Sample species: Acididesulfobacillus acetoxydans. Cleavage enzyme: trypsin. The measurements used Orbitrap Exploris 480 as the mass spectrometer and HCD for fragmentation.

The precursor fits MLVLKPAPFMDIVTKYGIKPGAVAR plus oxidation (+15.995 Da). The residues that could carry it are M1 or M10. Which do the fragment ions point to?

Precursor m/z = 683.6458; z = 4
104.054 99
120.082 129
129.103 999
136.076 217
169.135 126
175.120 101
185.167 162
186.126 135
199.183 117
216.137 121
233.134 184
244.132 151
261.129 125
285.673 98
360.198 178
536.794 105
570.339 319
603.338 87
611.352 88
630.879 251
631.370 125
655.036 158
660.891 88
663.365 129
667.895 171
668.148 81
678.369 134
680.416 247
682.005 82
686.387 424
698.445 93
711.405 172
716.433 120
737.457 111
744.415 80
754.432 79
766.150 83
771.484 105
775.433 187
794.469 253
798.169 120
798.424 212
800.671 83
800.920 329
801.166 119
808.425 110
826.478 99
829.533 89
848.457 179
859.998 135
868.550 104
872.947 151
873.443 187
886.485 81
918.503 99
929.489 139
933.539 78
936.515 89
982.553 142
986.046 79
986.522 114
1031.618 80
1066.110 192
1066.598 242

b3 at 360.198, y18³⁺ at 655.036 and y20²⁺ at 1066.110 can be matched with the modification on M1, but not with it on M10. M1 carries the modification: M(+15.99)LVLKPAPFMDIVTKYGIKPGAVAR.

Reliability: secure
Fragment annotation: 175.120 y1, 570.339 y6, 285.673 y6²⁺, 868.550 y9, 1031.618 y10, 630.879 y12²⁺, 680.416 y13²⁺, 794.469 y15²⁺, 859.998 y16²⁺, 933.539 y17²⁺, 655.036 y18³⁺, 1066.110 y20²⁺, 261.129 b2, 360.198 b3, 678.369 b12-NH3²⁺, 233.134 a2, 104.054 imm. M, 120.082 imm. F, 136.076 imm. Y